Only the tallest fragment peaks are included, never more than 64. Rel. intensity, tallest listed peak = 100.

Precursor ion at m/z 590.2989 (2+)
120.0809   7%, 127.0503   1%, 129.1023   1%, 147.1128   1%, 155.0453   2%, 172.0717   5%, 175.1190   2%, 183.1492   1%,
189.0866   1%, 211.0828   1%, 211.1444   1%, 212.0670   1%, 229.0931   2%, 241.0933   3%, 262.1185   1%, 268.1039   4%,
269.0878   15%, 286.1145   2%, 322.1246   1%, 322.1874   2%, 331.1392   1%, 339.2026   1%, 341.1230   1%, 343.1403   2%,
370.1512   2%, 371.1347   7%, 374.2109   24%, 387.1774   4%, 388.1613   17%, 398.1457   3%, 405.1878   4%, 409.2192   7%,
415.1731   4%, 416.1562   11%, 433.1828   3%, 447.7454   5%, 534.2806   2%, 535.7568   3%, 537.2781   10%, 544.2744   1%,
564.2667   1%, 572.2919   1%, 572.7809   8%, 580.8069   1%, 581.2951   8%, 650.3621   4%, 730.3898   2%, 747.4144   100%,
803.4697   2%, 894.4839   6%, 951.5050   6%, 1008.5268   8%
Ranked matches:
- GNGGFPIQSFR (confidence 0.99)
PTMs: none
Monoisotopic mass: 1178.5833 Da
Matched intensity: 79%
Residues the ladder does not order: G1-N2
Peak identities: F immonium 120.0809 | b2-NH3 155.0453 | b2 172.0717 | y1 175.1190 | internal-PI-CO 183.1492 | b3-H2O 211.0828 | internal-PI 211.1444 | b3-NH3 212.0670 | b3 229.0931 | internal-GGF 262.1185 | b4-H2O 268.1039 | b4-NH3 269.0878 | b4 286.1145 | y2 322.1874 | internal-PIQ 339.2026 | y6++ 374.2109 | a5 405.1878 | y3 409.2192 | b5-H2O 415.1731 | b5-NH3 416.1562 | b5 433.1828 | y7++ 447.7454 | y4 537.2781 | precursor-H2O++ 581.2951 | y5 650.3621 | y6-NH3 730.3898 | y6 747.4144 | y7 894.4839 | y8 951.5050 | y9 1008.5268

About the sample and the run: Conditions of this sample: run type: standard. The fragmentation method was HCD. These are synthetic peptides, not a digest.